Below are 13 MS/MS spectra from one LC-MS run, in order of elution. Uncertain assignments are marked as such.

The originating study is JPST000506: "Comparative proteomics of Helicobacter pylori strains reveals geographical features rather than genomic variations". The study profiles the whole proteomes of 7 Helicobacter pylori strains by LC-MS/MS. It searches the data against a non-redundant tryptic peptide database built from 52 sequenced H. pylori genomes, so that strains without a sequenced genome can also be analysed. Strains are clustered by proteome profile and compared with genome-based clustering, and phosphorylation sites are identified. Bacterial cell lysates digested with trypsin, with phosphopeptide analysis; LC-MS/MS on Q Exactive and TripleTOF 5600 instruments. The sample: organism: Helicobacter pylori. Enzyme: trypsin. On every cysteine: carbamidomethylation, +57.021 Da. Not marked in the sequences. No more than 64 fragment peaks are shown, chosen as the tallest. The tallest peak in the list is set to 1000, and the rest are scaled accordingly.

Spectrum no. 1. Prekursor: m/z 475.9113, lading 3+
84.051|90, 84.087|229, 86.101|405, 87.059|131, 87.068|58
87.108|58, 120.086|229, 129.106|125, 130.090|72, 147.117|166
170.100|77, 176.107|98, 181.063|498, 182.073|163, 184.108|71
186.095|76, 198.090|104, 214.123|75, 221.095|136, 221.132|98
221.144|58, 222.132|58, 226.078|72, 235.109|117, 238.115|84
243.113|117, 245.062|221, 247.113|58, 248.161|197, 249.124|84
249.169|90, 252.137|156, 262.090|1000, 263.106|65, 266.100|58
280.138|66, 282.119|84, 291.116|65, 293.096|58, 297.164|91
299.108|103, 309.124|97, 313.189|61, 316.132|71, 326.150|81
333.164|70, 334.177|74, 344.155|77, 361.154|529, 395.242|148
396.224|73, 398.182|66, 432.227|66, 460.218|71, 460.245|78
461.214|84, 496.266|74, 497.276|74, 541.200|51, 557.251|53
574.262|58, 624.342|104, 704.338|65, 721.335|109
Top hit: NM[Oxidation]VVNINQTFTK isolated at M+1 (confidence 0.95)
Annotation:
262.090	b2
361.154	b3
245.062	b2-NH3
248.161	y2
147.117	y1
395.242	y3
129.106	y1-H2O
721.335	y6-NH3
624.342	y5
198.090	b2-CH4SO
326.150	int(NQT-H2O)
344.155	int(NQT)
496.266	y4
396.224	b4-CH4SO
130.090	y1-NH3
460.218	b4
333.164	a3
432.227	a4
313.189	int(VVN)
574.262	b5
557.251	b5-NH3

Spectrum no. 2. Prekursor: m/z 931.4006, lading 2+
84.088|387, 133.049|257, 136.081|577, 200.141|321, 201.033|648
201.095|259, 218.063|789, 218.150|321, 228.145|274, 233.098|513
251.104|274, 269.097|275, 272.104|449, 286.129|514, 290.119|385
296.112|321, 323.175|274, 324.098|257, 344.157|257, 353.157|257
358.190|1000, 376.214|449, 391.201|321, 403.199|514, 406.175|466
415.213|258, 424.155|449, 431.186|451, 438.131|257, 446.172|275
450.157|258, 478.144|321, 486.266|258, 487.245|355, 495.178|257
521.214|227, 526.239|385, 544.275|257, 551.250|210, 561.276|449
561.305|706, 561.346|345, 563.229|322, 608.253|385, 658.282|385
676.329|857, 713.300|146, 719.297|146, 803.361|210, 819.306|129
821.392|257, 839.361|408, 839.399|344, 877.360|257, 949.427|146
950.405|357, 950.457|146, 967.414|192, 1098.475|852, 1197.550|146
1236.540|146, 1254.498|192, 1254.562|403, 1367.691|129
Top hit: GCYNLGVMQYN[Deamidated]GQGTAK (confidence 0.99)
Annotation:
676.329	y7
1098.475	y10
218.063	b2
561.305	y6
376.214	y4
1254.562	y12
608.253	b5
950.405	y9-NH3
487.245	y5-NH3
839.399	y8
200.141	y2-H2O
218.150	y2
391.201	int(YNL)
478.144	b4-NH3
486.266	y5-H2O
344.157	int(GQGT)
495.178	b4
544.275	y6-NH3
821.392	y8-H2O
877.360	b8-H2O
967.414	y9
949.427	y9-H2O
1197.550	y11
1236.540	y12-H2O
1367.691	y13

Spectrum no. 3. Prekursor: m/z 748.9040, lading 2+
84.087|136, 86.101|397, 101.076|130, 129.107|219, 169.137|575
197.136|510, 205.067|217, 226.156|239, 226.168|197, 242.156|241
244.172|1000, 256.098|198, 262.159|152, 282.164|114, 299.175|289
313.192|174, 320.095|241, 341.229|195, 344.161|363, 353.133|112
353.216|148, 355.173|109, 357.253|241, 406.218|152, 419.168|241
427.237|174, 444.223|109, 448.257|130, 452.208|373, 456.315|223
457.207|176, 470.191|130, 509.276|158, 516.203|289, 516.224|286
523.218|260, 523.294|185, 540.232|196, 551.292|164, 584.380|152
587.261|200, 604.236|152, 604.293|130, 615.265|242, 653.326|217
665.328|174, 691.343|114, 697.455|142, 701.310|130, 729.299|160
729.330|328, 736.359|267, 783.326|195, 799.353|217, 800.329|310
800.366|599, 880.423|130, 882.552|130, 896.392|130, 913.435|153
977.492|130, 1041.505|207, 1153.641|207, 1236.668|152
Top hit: PVM[Oxidation]GDVNAIQVLPK (confidence 0.99)
Annotation:
244.172	y2
800.366	b8
169.137	a2
197.136	b2
452.208	b5-CH4SO
344.161	b3
729.330	b7
299.175	int(NAI)
516.203	b5
736.359	b8-CH4SO
615.265	b6
320.095	int(M[Oxidation]GD)
357.253	y3
226.156	y2-H2O
456.315	y4
205.067	int(M[Oxidation]G)
1041.505	b10
1153.641	y11
783.326	b8-NH3
665.328	b7-CH4SO
313.192	int(AIQ)
427.237	int(NAIQ)
913.435	b9
584.380	y5
1236.668	b12-NH3
697.455	y6
882.552	y8
896.392	b9-NH3

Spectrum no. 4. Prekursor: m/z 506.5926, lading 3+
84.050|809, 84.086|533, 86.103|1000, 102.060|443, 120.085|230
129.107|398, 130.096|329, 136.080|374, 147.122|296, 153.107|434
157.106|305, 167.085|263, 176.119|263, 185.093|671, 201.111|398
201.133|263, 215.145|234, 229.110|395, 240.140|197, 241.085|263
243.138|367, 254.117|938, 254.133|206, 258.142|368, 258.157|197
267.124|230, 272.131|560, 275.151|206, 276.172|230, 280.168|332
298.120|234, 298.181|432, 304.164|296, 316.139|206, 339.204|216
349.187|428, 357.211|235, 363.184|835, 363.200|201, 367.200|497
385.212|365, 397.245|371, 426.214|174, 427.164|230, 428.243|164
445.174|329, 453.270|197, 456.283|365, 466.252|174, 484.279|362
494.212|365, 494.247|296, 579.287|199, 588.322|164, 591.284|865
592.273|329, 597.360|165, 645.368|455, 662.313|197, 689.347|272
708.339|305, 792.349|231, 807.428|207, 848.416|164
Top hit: SPSLVLEEAPMSEK isolated at M+1 (confidence 0.98)
Annotation:
254.117	b3-H2O
591.284	y5
363.184	y3
185.093	b2
272.131	b3
367.200	b4-H2O
298.181	int(PSL)
397.245	int(PSLV)
258.142	y2-H2O
385.212	b4
456.283	a5
494.212	y4
484.279	b5
280.168	int(PSL-H2O)
445.174	int(PMSE)
167.085	b2-H2O
357.211	a4
298.120	int(PMS-H2O)
316.139	int(PMS)
662.313	y6
466.252	b5-H2O
597.360	b6

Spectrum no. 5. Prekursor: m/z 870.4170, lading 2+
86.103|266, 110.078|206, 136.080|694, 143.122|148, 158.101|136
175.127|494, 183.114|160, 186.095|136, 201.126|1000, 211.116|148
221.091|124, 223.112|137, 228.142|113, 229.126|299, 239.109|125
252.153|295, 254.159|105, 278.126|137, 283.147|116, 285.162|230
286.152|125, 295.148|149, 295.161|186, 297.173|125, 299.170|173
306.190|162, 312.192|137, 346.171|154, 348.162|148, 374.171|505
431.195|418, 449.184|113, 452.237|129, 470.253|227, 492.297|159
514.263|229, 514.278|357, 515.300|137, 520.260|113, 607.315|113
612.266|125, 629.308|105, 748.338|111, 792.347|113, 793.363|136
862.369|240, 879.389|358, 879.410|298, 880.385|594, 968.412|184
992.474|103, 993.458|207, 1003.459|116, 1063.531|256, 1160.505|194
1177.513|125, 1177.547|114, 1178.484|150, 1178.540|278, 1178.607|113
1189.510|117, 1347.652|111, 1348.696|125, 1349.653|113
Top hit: EVYGIN[Deamidated]AISYDTTHR (confidence 0.95)
Annotation:
201.126	a2
374.171	b3-H2O
431.195	b4-H2O
879.389	y7
514.278	y4
229.126	b2
1178.540	y10
1063.531	y9
862.369	y7-NH3
1160.505	y10-H2O
295.148	y2-NH3
211.116	b2-H2O
612.266	y5-NH3
1348.696	y12
792.347	y6
748.338	b7
629.308	y5
992.474	y8

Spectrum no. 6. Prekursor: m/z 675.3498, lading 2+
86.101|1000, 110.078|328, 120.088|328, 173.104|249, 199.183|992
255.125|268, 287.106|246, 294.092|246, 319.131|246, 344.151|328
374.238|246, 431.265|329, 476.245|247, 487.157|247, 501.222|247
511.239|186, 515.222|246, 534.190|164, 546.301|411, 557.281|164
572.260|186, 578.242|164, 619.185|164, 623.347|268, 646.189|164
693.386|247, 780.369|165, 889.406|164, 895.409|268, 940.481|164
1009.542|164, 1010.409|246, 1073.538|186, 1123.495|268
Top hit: IIIDDSFN[Deamidated]GNLK (confidence 0.95)
Annotation:
199.183	a2
546.301	y5
431.265	y4
895.409	y8
1123.495	y10
374.238	y3
1010.409	y9
780.369	y7

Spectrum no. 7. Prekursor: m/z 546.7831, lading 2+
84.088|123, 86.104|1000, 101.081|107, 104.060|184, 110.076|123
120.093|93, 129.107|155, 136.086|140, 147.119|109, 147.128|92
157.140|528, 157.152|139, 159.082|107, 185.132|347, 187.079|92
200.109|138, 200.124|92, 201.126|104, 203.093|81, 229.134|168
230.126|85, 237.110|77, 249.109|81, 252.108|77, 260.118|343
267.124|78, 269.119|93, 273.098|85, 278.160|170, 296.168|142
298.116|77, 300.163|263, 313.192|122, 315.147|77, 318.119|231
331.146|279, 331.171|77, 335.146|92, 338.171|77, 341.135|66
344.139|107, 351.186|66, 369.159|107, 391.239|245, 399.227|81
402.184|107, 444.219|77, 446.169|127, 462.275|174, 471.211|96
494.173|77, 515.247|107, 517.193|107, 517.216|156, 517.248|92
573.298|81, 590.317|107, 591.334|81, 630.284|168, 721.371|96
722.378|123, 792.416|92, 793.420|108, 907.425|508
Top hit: ALDAMQALMK isolated at M+1 (confidence 0.99)
Annotation:
157.140	a2
907.425	y8
185.132	b2
331.146	int(AMQ)
300.163	b3
391.239	y3
462.275	y4
278.160	y2
630.284	b6
446.169	int(DAMQ)
722.378	y6 isotope
313.192	int(QAL)
793.420	y7 isotope
402.184	int(AMQA)
590.317	y5
721.371	y6
792.416	y7
573.298	y5-NH3

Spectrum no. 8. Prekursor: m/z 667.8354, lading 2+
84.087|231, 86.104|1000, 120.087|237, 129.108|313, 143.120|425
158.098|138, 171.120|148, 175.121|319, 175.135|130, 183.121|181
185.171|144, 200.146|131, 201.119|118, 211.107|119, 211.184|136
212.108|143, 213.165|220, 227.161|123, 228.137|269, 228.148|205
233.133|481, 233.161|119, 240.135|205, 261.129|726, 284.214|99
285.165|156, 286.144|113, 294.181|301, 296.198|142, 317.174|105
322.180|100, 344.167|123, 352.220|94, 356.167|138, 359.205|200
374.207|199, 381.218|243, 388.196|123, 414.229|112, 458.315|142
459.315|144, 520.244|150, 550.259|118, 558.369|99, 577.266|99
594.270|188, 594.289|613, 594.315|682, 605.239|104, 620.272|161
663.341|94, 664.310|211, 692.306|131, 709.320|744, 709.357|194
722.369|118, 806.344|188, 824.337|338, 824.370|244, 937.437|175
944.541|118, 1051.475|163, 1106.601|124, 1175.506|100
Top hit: GLLNIDN[Deamidated]GNTFR (confidence 0.99)
Annotation:
709.320	y6
594.289	y5
143.120	a2
824.337	y7
175.121	y1
381.218	b4-NH3
806.344	y7-H2O
937.437	y8
1051.475	y9
520.244	y4-NH3
158.098	y1-NH3
692.306	y6-NH3
322.180	y2
577.266	y5-NH3

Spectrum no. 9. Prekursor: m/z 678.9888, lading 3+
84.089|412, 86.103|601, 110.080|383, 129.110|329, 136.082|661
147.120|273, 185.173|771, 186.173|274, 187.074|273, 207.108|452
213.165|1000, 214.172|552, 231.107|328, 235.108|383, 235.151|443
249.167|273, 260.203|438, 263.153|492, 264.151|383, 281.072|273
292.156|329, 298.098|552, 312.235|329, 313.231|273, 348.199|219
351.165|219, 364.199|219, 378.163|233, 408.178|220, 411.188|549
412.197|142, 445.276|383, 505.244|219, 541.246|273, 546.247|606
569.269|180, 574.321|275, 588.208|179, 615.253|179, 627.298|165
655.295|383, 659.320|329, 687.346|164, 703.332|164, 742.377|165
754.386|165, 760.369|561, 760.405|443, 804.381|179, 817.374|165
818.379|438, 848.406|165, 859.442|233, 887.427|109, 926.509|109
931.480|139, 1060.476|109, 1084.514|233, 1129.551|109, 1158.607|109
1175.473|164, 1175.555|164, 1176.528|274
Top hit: YLCHIMLEDVGEEGQLK isolated at M+1 (confidence 0.99)
Annotation:
136.082	a1
760.369	y7
260.203	y2
818.379	b6
445.276	y4
574.321	y5
249.167	a2
859.442	y8
742.377	y7-H2O
687.346	b5
1175.555	b9
931.480	b7
1060.476	b8

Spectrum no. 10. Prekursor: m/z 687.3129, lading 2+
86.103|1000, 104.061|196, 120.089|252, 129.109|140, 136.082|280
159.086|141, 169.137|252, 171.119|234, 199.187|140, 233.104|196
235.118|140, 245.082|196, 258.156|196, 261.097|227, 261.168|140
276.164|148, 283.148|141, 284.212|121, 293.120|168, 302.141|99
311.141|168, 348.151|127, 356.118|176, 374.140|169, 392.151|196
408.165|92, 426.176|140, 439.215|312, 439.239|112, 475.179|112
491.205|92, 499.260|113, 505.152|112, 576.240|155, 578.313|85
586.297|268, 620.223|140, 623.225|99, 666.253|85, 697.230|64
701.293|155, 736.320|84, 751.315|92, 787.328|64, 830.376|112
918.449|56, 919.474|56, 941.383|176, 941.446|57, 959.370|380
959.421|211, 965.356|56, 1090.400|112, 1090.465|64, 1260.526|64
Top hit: LGLMEEDFYKE (confidence 0.99)
Annotation:
439.215	y3
586.297	y4
171.119	b2
959.421	y7
258.156	y2-H2O
941.383	y7-H2O
276.164	y2
284.212	b3
830.376	y6
1090.465	y8
1260.526	y10

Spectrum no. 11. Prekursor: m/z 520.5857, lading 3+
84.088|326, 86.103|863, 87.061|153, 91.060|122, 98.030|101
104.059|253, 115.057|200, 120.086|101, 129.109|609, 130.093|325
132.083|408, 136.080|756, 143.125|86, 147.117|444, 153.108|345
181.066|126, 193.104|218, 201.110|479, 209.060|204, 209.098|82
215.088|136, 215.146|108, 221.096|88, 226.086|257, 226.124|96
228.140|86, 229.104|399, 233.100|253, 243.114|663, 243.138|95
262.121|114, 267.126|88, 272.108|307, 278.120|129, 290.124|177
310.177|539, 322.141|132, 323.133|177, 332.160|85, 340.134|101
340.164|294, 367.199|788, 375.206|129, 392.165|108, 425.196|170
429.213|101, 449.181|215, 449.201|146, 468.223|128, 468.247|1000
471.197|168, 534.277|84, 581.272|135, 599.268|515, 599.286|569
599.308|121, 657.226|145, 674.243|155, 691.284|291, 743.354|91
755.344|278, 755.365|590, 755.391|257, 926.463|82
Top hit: NQPMYGLGVMTGYK isolated at M+1 (confidence 0.99)
Annotation:
468.247	y4
367.199	y3
243.114	b2
755.365	y7
599.286	y5
310.177	y2
147.117	y1
340.164	b3
691.284	b6
226.086	b2-NH3
449.181	int(PMYG)
323.133	b3-NH3
471.197	b4
674.243	b6-NH3
581.272	y5-H2O
322.141	b3-H2O
392.165	int(PMY)
332.160	int(VMT)

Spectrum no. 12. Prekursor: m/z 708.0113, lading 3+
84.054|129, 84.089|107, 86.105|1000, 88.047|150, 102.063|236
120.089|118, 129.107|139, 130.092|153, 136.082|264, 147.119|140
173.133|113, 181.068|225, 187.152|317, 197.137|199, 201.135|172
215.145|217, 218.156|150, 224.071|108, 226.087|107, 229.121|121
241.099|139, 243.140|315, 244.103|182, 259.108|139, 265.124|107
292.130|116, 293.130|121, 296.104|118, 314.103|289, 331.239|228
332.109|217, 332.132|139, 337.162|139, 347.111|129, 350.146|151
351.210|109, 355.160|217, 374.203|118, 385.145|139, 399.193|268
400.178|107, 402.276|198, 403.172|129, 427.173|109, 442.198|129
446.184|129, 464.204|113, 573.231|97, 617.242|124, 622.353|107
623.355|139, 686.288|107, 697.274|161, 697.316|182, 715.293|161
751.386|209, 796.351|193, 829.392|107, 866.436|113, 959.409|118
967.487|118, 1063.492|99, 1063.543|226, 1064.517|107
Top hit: ESDLLNGSLEPTN[Deamidated]EGYALAK (confidence 0.80)
Annotation:
314.103	b3-H2O
331.239	y3
332.109	b3
751.386	y7
402.276	y4
130.092	y1-NH3
218.156	y2
147.119	y1
129.107	y1-H2O
967.487	y9
866.436	y8
427.173	b4-H2O
622.353	y6
1064.517	y10

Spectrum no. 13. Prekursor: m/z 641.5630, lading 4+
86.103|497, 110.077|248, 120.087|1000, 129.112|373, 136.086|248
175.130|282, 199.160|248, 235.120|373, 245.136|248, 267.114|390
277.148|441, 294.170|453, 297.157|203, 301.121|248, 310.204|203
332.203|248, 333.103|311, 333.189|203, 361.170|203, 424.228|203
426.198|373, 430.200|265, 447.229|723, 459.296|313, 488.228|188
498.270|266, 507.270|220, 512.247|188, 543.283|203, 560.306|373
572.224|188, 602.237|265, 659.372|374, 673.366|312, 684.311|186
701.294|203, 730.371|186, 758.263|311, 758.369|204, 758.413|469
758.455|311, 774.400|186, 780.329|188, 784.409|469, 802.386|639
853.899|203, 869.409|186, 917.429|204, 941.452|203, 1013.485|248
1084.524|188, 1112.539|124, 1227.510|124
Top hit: HRPFYTPNVDCGDFVVVINAN[Deamidated]K (confidence 0.70) or HRPFYTPNVDCGDFVVVIN[Deamidated]ANK (confidence 0.25)
Too few site-determining ions to place the modification firmly.
Annotation for the first candidate:
447.229	y4
802.386	b6
784.409	b6-H2O
294.170	b2
277.148	b2-NH3
659.372	y6
129.112	immonium R
426.198	int(PNVD)
560.306	y5
758.455	y7
430.200	y4-NH3
301.121	int(NAN[Deamidated])
1013.485	b8
507.270	b8++
333.189	y3
543.283	y5-NH3
853.899	b14++
780.329	b13++
684.311	b5-NH3
774.400	a6
1112.539	b9